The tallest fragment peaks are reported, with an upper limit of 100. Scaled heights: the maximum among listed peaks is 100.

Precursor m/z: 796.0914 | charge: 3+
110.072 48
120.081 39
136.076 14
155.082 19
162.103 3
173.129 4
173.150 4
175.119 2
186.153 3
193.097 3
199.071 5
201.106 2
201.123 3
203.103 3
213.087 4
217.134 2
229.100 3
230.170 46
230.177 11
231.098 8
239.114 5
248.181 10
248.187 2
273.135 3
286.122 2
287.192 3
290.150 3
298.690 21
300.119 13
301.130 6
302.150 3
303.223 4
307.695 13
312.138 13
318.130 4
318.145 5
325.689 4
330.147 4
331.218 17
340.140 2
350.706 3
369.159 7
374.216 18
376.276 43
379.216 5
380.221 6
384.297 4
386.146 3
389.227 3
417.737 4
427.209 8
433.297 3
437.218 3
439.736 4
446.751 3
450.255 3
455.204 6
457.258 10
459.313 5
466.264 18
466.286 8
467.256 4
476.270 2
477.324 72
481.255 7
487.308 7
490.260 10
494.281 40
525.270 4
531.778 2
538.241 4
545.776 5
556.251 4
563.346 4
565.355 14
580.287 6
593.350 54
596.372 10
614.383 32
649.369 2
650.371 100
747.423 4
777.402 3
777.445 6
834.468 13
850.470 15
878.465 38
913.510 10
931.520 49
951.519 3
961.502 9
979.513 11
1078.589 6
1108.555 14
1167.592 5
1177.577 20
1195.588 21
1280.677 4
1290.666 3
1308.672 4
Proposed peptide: (tmt)-TYVGPMTESLFPGYHTK(tmt)
Posterior probability: 99%
Calculated monoisotopic mass: 2385.2444 Da; Explained intensity: 84%; Cleavages seen: 16 of 16; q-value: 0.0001; Source protein: Multifunctional procollagen lysine hydroxylase and glycosyltransferase LH3 (PLOD3, O60568); Location: 629-645; Organism: Homo sapiens; Residues whose order the peaks leave open: none
Fragment matches: 376.276 y1 +K(tmt), 477.324 y2 +T, 614.383 y3 +H, 307.695 y3^2, 777.445 y4 +Y, 389.227 y4^2, 834.468 y5 +G, 417.737 y5^2, 931.520 y6 +P, 466.264 y6^2, 1078.589 y7 +F, 331.218 b1 +(tmt)-T, 494.281 b2 +Y, 593.350 b3 +V, 650.371 b4 +G, 747.423 b5 +P, 878.465 b6 +M, 979.513 b7 +T, 1108.555 b8 +E, 1195.588 b9 +S, 1308.672 b10 +L, 459.313 y2-18, 596.372 y3-18, 298.690 y3-18^2, 380.221 y4-18^2, 913.510 y6-18, 457.258 y6-18^2, 476.270 b2-18, 961.502 b7-18, 1177.577 b9-18, 1290.666 b10-18, 303.223 a1, 466.286 a2, 565.355 a3, 850.470 a6, 951.519 a7, 1167.592 a9, 1280.677 a10, 155.082 int(GP), 173.129 int(SL-28), 201.106 int(PM-28), 201.123 int(SL), 203.103 int(TE-28), 213.087 int(TE-18), 229.100 int(PM), 231.098 int(TE), 239.114 int(HT), 273.135 int(YH-28), 286.122 int(GPM), 300.119 int(TES-18), 301.130 int(YH), 302.150 int(FPG), 312.138 int(PMT-18), 318.130 int(TES), 318.145 int(PGY), 330.147 int(PMT), 455.204 int(PGYH), 556.251 int(PGYHT), 110.072 imm. H, 120.081 imm. F, 136.076 imm. Y, 230.170 tag ion

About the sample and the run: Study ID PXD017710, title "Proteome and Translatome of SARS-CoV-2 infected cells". Origin (species): Homo sapiens. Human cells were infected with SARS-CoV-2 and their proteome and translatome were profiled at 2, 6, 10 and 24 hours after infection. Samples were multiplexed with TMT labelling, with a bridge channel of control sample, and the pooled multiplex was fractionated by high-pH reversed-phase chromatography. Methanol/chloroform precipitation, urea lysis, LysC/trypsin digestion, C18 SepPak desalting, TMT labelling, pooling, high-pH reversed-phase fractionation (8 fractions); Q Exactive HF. Sample conditions: run type: fraction series; material: cells; fraction: 8. Proteins were cut into peptides with trypsin. The instrument in this experiment was Q Exactive HF; ions were fragmented by HCD.